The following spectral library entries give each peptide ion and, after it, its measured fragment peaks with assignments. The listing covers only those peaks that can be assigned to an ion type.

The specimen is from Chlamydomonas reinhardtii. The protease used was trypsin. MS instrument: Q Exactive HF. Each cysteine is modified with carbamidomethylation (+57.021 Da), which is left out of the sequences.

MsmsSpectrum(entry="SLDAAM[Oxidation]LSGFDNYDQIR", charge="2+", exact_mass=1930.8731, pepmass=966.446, productMz=np.array([136.076,173.129,175.119,201.123,316.150,416.261,531.290,808.393,923.414,1127.515,1214.543,1327.631]), relInt=np.array([1,2,1,2,4,4,4,11,13,43,100,39]), label=["Imm-Y","a2","y1","b2","b3","y3","y4","y6","y7","y9","y10","y11"])
Reliability: 99%

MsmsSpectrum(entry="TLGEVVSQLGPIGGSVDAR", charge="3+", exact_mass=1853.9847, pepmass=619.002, productMz=np.array([175.119,187.144,246.157,436.230,500.278,604.298,661.327,774.411,812.420,854.433,871.461,928.483,1041.562]), relInt=np.array([5,10,9,10,14,9,100,22,13,24,51,93,25]), label=["y1","a2","y2","y9(2+)","b5","y6","y7","y8","y17-NH3(2+)","y9-NH3","y9","y10","y11"])
Reliability: 98%

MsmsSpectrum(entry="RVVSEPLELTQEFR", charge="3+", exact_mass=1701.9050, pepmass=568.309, productMz=np.array([102.055,175.119,239.155,305.159,322.189,571.319,579.285,680.336,781.452,793.415,910.500,922.454]), relInt=np.array([3,10,7,6,8,100,28,42,28,42,34,32]), label=["Imm-E","y1","b2-NH3","y2-NH3","y2","b5","y4","y5","b7","y6","b8","y7"])
Reliability: 99%